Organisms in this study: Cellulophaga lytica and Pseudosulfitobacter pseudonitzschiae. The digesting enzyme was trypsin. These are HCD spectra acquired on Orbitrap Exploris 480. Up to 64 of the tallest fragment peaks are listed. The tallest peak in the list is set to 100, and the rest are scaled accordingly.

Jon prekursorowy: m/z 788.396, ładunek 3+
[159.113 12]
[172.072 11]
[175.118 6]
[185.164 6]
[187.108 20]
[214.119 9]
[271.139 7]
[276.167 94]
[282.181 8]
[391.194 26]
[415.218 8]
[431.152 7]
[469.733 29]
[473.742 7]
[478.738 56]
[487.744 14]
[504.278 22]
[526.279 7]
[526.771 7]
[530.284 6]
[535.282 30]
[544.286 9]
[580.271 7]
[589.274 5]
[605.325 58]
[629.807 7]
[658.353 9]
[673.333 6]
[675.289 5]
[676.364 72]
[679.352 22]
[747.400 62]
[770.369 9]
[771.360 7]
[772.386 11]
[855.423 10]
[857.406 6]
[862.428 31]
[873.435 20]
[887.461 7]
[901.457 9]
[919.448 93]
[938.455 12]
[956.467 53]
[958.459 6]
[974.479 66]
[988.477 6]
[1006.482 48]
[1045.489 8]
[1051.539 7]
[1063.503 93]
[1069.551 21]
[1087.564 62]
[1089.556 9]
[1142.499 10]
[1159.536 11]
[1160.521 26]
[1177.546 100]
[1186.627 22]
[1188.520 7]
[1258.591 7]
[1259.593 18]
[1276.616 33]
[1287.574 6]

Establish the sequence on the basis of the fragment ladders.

Precursor m/z 788.396, charge 3+, neutral mass 2362.166 Da.

y fragments, read from the C-terminus, starting with one water and one proton (19.018):
y1 175.118: +156.100 = R
y2 276.167: +101.049 = T
y3 391.194: +115.027 = D
y4 504.278: +113.084 = L/I
y5 605.325: +101.047 = T
y6 676.364: +71.039 = A
y7 747.400: +71.036 = A
y8 862.428: +115.028 = D
y9 919.448: +57.020 = G
y10 1006.482: +87.034 = S
y11 1063.503: +57.021 = G
y12 1177.546: +114.043 = N
y13 1276.616: +99.070 = V
Beyond the last y ion, up to the whole peptide (MH+): 1086.56 = an open gap

b ladder, starting at 1.007 for a proton, read from the N-terminus:
b2 187.108: +186.101 = tentatively S + V, order unknown
b4 415.218: +228.110 = tentatively D + L/I, or E + V, or M + P, order unknown
b ion 772.386: +357.168 = an open gap
b ion 873.435: +101.049 = T
b ion 974.479: +101.044 = T
b ion 1087.564: +113.085 = L/I
b ion 1186.627: +99.063 = V

Result: [186.101][228.110][357.168]TTLVNGSGDAATLDTR, incomplete where a mass is shown. I and L are not distinguished.

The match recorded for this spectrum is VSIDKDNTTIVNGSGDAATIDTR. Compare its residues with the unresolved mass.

186.101 = VS (calculated 186.100)
228.110 = ID (calculated 228.111)
357.168 = KDN (calculated 357.165)
Whole peptide: calculated 2362.161 Da, measured 2362.166.

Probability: 99%
Labelled peaks:
- a2, 159.113
- internal-NG, 172.072
- y1, 175.118
- b2, 187.108
- internal-VN, 214.119
- internal-VNG, 271.139
- y2, 276.167
- b3-18, 282.181
- y3, 391.194
- b4, 415.218
- b9-18^2, 478.738
- b9^2, 487.744
- y4, 504.278
- b10-18^2, 535.282
- b10^2, 544.286
- y12-18^2, 580.271
- y12^2, 589.274
- y5, 605.325
- y13-18^2, 629.807
- y6, 676.364
- b13^2, 679.352
- y7, 747.400
- b7, 772.386
- b8-18, 855.423
- y8, 862.428
- b8, 873.435
- y9, 919.448
- b9-18, 956.467
- b9, 974.479
- y10-18, 988.477
- y10, 1006.482
- y11-18, 1045.489
- y11, 1063.503
- b10-18, 1069.551
- b10, 1087.564
- y12-18, 1159.536
- y12-17, 1160.521
- y12, 1177.546
- b11, 1186.627
- y13-17, 1259.593
- y13, 1276.616